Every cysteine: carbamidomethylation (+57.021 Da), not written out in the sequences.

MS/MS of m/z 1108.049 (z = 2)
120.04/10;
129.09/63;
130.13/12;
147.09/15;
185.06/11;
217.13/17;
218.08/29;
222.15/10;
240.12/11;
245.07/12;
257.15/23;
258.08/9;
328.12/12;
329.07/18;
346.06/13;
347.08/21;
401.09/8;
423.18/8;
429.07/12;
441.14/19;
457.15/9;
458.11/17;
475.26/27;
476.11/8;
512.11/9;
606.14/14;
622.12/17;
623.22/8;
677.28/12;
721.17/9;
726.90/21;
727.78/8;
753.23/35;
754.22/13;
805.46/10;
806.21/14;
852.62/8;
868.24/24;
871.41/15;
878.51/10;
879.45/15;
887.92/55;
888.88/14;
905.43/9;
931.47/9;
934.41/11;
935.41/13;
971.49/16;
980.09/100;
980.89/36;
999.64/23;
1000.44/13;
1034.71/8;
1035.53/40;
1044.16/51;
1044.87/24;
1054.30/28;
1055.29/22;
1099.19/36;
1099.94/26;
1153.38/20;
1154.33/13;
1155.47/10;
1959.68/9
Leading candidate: KKPSPFTFEVWDFMQEAK
Estimated probability: 0.99
Other contenders: none found
PTMs: none
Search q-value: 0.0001
Residues the ladder does not order: P5-E9
Assigned peaks:
- 147.09: y1
- 218.08: y2
- 347.08: y3
- 475.26: y4
- 606.14: y5
- 753.23: y6
- 868.24: y7
- 1054.30: y8
- 1153.38: y9
- 887.92: y14 2+
- 931.47: y15 2+
- 980.09: y16 2+
- 1044.16: y17 2+
- 257.15: b2
- 441.14: b4
- 805.46: b13 2+
- 329.07: y3-H2O
- 457.15: y4-H2O
- 458.11: y4-NH3
- 240.12: b2-NH3
- 423.18: b4-H2O
- 905.43: a8
- 129.09: y1-H2O or b2 2+
- 1099.19: precursor-H2O 2+
- 1099.94: precursor-NH3 2+
- 120.04: imm(F)
- 476.11: y4 M+1
- 754.22: y6 M+1
- 1055.29: y8 M+1
- 1154.33: y9 M+1

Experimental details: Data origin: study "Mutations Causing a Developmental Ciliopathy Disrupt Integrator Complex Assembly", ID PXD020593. Organisms in this study: Drosophila melanogaster and Homo sapiens. Experimental condition: strain: S2. Peptides were generated by digestion with trypsin. The data come from Orbitrap Fusion. Fragment m/z values are accurate only to about 0.5.